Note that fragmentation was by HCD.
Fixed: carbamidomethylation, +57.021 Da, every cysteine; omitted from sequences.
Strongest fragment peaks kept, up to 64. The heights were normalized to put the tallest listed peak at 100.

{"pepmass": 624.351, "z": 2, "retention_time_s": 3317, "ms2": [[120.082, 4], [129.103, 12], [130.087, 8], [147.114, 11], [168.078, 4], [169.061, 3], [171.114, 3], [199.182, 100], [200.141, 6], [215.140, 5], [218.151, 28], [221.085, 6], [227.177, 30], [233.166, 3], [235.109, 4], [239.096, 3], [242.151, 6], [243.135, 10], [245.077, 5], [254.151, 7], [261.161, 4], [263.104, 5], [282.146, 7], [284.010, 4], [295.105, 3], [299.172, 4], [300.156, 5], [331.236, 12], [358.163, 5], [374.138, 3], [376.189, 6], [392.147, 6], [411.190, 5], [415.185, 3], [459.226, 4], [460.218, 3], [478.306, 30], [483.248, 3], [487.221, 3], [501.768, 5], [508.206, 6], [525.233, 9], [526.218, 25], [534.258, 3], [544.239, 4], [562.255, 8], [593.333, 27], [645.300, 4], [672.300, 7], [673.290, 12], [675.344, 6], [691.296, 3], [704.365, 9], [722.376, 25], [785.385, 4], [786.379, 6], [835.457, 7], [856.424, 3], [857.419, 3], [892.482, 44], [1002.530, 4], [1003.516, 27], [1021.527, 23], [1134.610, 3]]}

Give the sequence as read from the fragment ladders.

Neutral precursor mass: 1246.687 Da, from m/z 624.351 at charge 2+.

The y ions, taken from the C-terminus, build up from water plus a proton (19.018):
y1 147.114: +128.096 = K
y2 218.151: +71.037 = A
y3 331.236: +113.085 = L/I
y4 478.306: +147.070 = F
y5 593.333: +115.027 = D
y6 722.376: +129.043 = E
y7 835.457: +113.081 = L/I
y8 892.482: +57.025 = G
y9 1021.527: +129.045 = a gap consistent with E
y10 1134.610: +113.083 = L/I
The whole peptide (MH+) lies 113.08 above the last y ion, matching L/I

Sequence with mass gaps: LL[129.045 Da]GLEDFLAK. L = Leu or Ile.

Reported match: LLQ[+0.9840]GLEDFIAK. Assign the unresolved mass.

129.045 Da is Q[+0.9840], whose residues add up to 129.043.
The peptide's calculated mass is 1246.681 Da.

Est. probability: 99%
Peaks accounted for: 199.182 [a2+]; 892.482 [y8+]; 478.306 [y4+]; 227.177 [b2+]; 218.151 [y2+]; 1003.516 [y9-H2O+]; 593.333 [y5+]; 722.376 [y6+]; 1021.527 [y9+]; 331.236 [y3+]; 129.103 [y1-H2O+]; 147.114 [y1+]; 243.135 [internal-LQ[+0.9840]]; 704.365 [y6-H2O+]; 130.087 [y1-NH3+]; 835.457 [y7+]; 376.189 [internal-DFI]; 200.141 [y2-H2O+]; 392.147 [internal-EDF]; 358.163 [internal-LED]; 263.104 [internal-DF]; 245.077 [internal-ED]; 215.140 [internal-LQ[+0.9840]-CO]; 300.156 [internal-LQ[+0.9840]G]; 120.082 [imm(F)]; 235.109 [internal-DF-CO]; 261.161 [internal-FI]; 233.166 [internal-FI-CO]; 415.185 [internal-GLED]; 1134.610 [y10+]; 374.138 [internal-EDF-H2O]; 171.114 [internal-GL]